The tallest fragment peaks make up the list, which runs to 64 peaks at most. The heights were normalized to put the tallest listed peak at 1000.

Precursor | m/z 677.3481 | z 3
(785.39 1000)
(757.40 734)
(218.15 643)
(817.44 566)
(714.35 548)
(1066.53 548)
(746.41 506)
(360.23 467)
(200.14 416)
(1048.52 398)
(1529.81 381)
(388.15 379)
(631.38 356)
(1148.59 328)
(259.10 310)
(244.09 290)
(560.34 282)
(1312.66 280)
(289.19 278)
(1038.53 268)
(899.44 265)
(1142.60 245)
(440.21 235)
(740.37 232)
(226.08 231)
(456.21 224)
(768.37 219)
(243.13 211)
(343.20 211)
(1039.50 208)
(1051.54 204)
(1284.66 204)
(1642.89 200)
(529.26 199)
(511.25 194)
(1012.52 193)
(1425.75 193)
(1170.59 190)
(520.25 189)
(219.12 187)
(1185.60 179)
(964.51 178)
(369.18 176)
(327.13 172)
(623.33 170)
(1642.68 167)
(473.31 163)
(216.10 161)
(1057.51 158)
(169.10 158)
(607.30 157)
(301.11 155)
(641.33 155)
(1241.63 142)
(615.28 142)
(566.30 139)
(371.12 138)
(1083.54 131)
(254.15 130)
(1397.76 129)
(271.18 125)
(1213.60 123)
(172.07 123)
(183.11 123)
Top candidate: SGNEIGRAPPSFADASIAAKA, probability 99%
Mods: none
Calculated monoisotopic mass: 2029.0229 Da
Source protein: F-ATPase gamma subunit (CELE_Y69A2AR.18, Q95XJ0)
Position in protein: 154-174
Taxon: Caenorhabditis elegans
Observed mass: 2029.022 Da
Specificity: one end was not made by the enzyme
Assignments: 169.10: internal AP, 172.07: internal GN, 200.14: y2-H2O, 216.10: internal NE-CO, 218.15: y2, 219.12: internal FA, 226.08: internal NE-H2O, 243.13: internal EI, 244.09: internal NE, 259.10: b3, 271.18: y3-H2O, 289.19: y3, 301.11: internal GNE, 343.20: y4-NH3, 360.23: y4, 371.12: b4-NH3, 388.15: b4, 473.31: y5, 560.34: y6, 607.30: b12++, 615.28: internal PPSFAD, 623.33: y13++, 631.38: y7, 714.35: b7, 746.41: y8, 757.40: a8, 768.37: b8-NH3, 785.39: b8, 817.44: y9, 964.51: y10, 1038.53: a11, 1048.52: b11-H2O, 1051.54: y11, 1066.53: b11, 1148.59: y12, 1185.60: a12, 1213.60: b12, 1529.81: y16, 1642.89: y17

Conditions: Material from Caenorhabditis elegans was analysed. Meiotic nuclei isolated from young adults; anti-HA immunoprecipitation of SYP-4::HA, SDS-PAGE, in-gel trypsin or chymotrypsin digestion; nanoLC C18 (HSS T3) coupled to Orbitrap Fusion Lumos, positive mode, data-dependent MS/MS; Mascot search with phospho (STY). Proteins were proteolysed with chymotrypsin.